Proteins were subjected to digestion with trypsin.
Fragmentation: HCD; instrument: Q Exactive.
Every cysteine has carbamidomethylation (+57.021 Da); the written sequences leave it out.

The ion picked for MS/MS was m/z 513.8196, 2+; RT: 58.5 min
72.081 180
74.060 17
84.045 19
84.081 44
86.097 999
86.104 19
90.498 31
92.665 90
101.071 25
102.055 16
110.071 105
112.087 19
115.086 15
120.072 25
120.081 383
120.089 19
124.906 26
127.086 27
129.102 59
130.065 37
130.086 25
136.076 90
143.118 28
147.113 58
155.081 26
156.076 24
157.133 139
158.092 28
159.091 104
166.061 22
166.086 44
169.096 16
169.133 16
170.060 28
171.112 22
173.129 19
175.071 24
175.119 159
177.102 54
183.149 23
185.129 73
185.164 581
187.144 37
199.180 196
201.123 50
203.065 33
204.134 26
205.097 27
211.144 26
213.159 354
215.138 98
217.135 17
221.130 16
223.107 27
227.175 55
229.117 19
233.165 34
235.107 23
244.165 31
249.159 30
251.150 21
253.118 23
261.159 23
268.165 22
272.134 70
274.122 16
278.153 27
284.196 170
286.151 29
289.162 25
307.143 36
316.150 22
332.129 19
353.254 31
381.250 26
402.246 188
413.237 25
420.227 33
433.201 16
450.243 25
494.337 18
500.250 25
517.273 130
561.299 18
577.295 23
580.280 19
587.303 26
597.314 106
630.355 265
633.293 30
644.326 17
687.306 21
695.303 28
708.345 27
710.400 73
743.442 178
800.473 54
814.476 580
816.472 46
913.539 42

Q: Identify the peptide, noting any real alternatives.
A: LVAILDINR
How sure: 99%

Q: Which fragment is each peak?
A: 72.081 = imm. V | 86.097 = imm. L/I | 112.087 = imm. R-NH3 | 143.118 = VA-CO internal | 157.133 = AI-CO internal | 158.092 = y_1-NH3 | 171.112 = VA internal | 175.119 = y_1 | 185.129 = AI internal | 185.164 = a_2 | 199.180 = IL-CO internal | 201.123 = LD-CO internal | 213.159 = b_2 | 227.175 = IL internal | 229.117 = LD internal | 272.134 = y_2-NH3 | 284.196 = b_3 | 289.162 = y_2 | 402.246 = y_3 | 413.237 = AILD internal | 500.250 = y_4-NH3 | 517.273 = y_4 | 630.355 = y_5 | 743.442 = y_6 | 814.476 = y_7 | 913.539 = y_8

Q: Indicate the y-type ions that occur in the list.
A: y1, y2, y3, y4, y5, y6, y7 and y8.

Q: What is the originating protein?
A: Transketolase (TKT, P29401), residues 178 to 186.

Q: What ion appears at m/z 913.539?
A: The ion y_8 accounts for m/z 913.539: the last 8 residues (VAILDINR), charge 1+.